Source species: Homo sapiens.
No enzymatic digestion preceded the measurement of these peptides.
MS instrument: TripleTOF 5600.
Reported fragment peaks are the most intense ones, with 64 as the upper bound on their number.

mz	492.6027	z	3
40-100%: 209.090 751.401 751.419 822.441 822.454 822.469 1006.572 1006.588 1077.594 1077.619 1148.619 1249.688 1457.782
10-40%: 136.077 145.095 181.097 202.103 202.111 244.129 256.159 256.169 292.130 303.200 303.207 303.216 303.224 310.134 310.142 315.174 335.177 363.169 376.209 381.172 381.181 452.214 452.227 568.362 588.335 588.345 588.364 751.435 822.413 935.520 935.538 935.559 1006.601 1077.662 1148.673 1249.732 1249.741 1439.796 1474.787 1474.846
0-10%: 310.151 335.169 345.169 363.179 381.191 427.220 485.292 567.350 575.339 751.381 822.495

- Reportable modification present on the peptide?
  None to report.

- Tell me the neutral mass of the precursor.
  The value is 1474.786 Da, the product of (m/z − 1.00728) and 3.

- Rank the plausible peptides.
  1. EPTAAAIAYGLDKR, probability 0.99

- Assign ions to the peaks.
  {"y2": 303.216, "y5": 588.345, "y6": 751.401, "y6^2+": 376.209, "y7": 822.441, "y8": 935.538, "y9": 1006.572, "y10": 1077.594, "y12": 1249.688, "b2-H2O": 209.090, "b3-H2O": 310.142, "b4-H2O": 381.181, "b5-H2O": 452.214, "TAA internal": 244.129, "AYG internal": 292.130, "imm. Y": 136.077}

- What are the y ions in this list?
  y2, y5, y6, y7, y8, y9, y10 and y12.

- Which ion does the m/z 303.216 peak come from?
  m/z 303.216, ion y2, the last 2 residues (KR), charge 1+.